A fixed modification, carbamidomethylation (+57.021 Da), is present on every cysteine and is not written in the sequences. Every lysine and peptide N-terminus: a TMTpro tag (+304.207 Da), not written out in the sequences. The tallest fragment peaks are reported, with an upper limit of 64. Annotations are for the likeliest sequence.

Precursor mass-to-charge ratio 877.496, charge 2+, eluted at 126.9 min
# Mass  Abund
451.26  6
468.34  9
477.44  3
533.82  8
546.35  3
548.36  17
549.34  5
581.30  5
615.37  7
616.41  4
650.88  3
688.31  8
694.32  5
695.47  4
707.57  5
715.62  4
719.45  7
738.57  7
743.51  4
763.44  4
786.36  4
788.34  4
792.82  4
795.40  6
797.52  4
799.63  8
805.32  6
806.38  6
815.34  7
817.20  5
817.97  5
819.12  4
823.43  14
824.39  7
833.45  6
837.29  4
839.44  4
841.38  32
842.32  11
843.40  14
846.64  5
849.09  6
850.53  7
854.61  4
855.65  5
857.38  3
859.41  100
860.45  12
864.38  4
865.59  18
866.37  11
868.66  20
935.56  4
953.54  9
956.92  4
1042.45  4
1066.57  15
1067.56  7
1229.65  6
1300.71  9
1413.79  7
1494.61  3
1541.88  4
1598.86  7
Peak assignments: 688.31: y6, 468.34: b1, 581.30: b2, 694.32: b3, 795.40: b4, 953.54: b6, 1066.57: b7, 1229.65: b8, 1300.71: b9, 1413.79: b10, 1541.88: b11, 1598.86: b12, 1042.45: y10-H2O, 935.56: b6-H2O, 868.66: p-H2O++, 1067.56: b7 iso1
Interpretation: YLLTSAIYALQGH (very high)
Modified residues: only the fixed ones
Formula: C76[13C]7H129N17[15N]2O22
Matched intensity: 23%
Bond coverage: 11 of 12
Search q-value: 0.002
Protein match: SKI3 subunit of superkiller complex (Skic3, D3ZL50)
Observed mass: 1752.977 Da
Peptide ends: one end was not made by the enzyme
Residues the ladder does not order: S5-A6

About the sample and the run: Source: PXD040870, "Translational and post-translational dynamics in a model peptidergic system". The sample derives from Rattus norvegicus. Tissue lysed, trypsin digested, TMTpro 16-plex labelled and pooled; high pH reversed-phase fractionation (20 fractions) or TiO2/FeNTA phosphopeptide enrichment; nano-LC Orbitrap Fusion Lumos, SPS-MS3. The sample: strain: Sprague Dawley; material: supraoptic nucleus (neuronal cell bodies); group: treatments mixed within TMT plex: control and 48 h water deprivation; fraction: 13. Enzyme used for proteolysis: trypsin. MS instrument: Orbitrap Fusion Lumos | fragmentation: CID. MS2 resolution: low (0.5 m/z tolerance).